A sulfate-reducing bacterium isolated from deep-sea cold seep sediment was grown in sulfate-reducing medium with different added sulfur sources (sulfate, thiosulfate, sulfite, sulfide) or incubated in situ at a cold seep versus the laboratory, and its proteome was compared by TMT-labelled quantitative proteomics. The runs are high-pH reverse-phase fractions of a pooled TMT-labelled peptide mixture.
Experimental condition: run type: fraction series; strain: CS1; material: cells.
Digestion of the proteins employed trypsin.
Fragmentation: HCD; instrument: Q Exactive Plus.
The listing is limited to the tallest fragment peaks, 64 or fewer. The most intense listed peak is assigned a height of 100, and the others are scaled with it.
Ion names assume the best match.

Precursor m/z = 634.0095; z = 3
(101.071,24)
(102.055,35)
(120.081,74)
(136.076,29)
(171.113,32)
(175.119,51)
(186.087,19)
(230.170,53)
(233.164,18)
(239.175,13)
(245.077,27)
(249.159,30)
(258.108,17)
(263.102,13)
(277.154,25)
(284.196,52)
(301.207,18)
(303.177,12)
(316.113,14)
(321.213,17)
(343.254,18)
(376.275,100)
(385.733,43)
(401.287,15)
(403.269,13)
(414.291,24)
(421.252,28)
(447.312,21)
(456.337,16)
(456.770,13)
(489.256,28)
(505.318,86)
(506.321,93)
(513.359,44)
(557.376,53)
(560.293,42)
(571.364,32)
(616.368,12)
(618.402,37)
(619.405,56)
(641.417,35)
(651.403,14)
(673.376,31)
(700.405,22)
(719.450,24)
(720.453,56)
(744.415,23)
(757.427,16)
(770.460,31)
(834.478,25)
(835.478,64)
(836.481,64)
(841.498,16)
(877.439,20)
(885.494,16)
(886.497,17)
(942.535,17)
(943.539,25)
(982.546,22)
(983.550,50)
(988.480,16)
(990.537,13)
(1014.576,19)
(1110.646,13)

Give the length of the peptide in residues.
Its length is 15 residues.

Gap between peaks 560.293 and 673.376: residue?
The gap comes to 113.083. The residue that fits is leucine or isoleucine (L/I), residue mass 113.084.

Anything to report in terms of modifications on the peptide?
Yes, it carries a TMT 6/10/11-plex tag on the N-terminus.

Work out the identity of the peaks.
imm Q 101.071; imm E 102.055; y1 175.119; whole tag 230.170; b1 301.207; y2 303.177; b2 414.291; y3 489.256; b3 513.359; y4 560.293; b4 641.417; y5 673.376; y6 744.415; b5 770.460; b6 841.498; y8 988.480

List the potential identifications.
* [TMT6plex]-AIVQEAADEAIAWQR (prob. 0.99)